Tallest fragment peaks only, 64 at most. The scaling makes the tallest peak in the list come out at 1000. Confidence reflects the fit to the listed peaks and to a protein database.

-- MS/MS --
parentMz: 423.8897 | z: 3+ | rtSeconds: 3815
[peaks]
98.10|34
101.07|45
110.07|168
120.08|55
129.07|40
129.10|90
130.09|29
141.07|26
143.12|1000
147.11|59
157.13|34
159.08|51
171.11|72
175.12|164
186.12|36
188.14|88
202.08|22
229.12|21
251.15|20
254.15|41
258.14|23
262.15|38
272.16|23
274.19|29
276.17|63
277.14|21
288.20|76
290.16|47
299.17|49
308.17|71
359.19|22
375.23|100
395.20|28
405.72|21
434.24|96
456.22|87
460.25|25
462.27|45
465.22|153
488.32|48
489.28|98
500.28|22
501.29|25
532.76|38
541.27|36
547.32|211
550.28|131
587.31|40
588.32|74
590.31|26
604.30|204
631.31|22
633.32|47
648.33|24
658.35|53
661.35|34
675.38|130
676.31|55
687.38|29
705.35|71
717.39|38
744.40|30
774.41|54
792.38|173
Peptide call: GIGLHSGGESTVR, 99%
Formula: C52H88N18O19
Mass error: -0.0 ppm
Backbone bonds with an ion: 9 of 12
Measured neutral mass: 1268.647 Da
Identified fragments: 175.12 y1+, 274.19 y2+, 375.23 y3+, 462.27 y4+, 648.33 y6+, 705.35 y7+, 792.38 y8+, 465.22 y9++, 550.28 y11++, 171.11 b2+, 456.22 y9-H2O++, 541.27 y11-H2O++, 143.12 a2+, 202.08 int SGG, 251.15 int LH, 308.17 int GLH, 395.20 int GLHS, 110.07 imm(H)

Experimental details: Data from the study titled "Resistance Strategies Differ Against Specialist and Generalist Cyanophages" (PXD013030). Enzyme: trypsin. The instrument in this experiment was Q Exactive; ions were fragmented by HCD.